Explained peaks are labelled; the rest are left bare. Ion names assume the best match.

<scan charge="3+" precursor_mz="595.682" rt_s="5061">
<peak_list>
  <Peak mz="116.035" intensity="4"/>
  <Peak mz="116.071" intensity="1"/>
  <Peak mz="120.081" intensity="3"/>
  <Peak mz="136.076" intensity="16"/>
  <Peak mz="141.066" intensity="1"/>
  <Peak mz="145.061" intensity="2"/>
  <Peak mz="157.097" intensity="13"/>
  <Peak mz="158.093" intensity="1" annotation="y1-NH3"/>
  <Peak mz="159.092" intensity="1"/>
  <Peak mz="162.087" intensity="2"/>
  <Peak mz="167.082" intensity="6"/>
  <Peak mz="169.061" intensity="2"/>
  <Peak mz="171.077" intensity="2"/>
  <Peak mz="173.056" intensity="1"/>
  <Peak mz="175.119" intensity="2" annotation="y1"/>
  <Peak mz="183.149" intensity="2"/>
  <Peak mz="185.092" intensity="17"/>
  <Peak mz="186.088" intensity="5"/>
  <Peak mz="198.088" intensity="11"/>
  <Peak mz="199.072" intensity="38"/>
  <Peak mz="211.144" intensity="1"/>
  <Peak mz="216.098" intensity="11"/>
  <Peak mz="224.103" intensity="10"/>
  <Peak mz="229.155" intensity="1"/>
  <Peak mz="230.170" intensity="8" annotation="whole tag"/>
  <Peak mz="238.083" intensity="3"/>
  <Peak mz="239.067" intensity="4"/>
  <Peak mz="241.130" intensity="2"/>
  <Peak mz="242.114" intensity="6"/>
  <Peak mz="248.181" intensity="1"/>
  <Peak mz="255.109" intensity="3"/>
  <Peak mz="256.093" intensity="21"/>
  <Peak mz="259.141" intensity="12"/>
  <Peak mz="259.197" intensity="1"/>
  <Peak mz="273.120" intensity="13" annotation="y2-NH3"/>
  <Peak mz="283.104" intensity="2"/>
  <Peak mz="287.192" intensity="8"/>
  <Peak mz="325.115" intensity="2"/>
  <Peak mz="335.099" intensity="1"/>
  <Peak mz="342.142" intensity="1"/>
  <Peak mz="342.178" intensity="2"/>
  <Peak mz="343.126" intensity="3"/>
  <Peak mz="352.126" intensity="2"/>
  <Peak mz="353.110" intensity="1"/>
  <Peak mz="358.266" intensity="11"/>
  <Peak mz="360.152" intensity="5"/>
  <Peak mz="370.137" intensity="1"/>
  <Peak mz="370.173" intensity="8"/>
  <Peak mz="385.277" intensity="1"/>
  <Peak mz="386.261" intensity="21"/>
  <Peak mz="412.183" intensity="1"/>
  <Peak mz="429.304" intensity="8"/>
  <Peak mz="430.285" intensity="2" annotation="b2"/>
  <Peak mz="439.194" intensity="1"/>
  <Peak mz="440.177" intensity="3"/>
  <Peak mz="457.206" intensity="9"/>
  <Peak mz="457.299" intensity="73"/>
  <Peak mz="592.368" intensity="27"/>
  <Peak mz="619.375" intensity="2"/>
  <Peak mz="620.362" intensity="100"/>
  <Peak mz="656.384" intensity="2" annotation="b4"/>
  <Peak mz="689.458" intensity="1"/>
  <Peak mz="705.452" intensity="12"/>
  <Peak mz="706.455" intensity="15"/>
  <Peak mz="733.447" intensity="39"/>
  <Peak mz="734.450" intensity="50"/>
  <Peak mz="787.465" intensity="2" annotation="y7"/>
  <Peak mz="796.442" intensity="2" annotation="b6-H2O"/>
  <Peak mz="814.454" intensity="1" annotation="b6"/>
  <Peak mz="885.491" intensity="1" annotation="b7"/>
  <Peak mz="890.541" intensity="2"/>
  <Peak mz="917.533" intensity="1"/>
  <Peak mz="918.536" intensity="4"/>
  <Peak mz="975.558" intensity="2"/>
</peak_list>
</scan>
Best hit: [TMT6plex]-TVPEASALGLILTDR
Certainty: 90%
Alternative assignments: none close
Theoretical neutral mass: 1784.0247 Da
Explained intensity: 5%
Bond coverage: 6 of 14
Observed mass: 1784.024 Da

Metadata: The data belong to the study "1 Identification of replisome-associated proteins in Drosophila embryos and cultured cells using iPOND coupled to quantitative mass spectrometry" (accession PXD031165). Species: Drosophila melanogaster. The sample: extract: iPOND streptavidin pull-down of EdU-labelled nascent chromatin; multiplexed conditions: EdU pulse and thymidine chase replicates. Digestion: trypsin. The spectra were recorded with HCD fragmentation.